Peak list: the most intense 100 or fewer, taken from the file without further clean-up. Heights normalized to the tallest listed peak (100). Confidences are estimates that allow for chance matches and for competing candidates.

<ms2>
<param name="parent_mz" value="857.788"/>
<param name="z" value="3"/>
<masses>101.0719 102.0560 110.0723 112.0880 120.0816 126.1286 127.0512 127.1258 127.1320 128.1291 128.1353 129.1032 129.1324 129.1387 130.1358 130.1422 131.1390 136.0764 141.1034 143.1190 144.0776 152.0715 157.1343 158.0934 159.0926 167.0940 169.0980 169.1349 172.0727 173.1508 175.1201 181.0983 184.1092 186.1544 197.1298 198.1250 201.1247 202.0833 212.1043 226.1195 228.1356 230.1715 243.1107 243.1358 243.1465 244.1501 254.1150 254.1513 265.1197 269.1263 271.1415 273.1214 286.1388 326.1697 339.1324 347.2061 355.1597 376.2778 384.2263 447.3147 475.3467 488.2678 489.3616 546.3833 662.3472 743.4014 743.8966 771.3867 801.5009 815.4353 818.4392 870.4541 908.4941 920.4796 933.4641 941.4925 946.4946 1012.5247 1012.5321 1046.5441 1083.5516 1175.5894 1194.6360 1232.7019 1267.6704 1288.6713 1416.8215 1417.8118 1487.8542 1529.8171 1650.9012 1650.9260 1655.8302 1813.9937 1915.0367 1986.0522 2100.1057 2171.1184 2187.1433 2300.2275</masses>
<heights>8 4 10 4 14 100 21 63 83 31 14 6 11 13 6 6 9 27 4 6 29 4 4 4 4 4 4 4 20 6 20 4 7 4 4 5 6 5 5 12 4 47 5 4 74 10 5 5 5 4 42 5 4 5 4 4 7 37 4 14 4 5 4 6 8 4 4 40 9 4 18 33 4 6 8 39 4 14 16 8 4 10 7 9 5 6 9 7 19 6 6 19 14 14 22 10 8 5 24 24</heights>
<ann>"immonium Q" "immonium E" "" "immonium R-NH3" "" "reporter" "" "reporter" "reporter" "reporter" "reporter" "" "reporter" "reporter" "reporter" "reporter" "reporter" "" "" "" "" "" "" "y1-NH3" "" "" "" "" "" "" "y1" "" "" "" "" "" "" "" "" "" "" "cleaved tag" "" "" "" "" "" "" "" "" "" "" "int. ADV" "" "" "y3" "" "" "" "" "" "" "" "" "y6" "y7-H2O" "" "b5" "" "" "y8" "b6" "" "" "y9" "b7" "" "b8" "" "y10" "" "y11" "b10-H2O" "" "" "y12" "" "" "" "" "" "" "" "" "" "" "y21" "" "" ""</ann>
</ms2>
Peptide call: (+229.16)-QNP(+15.99)ADVAALSALEIDGVSVEATR
How sure: 35%
Runners-up: another sequence or form [65%]

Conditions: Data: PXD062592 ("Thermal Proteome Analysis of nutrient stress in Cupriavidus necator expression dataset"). Sample organism: Cupriavidus necator H16. Recorded for this sample: strain: H16; material: cells. Protease for the digest: trypsin. Tandem mass spectra were obtained on Q Exactive. Note that fragments of known charge are reported as if singly charged.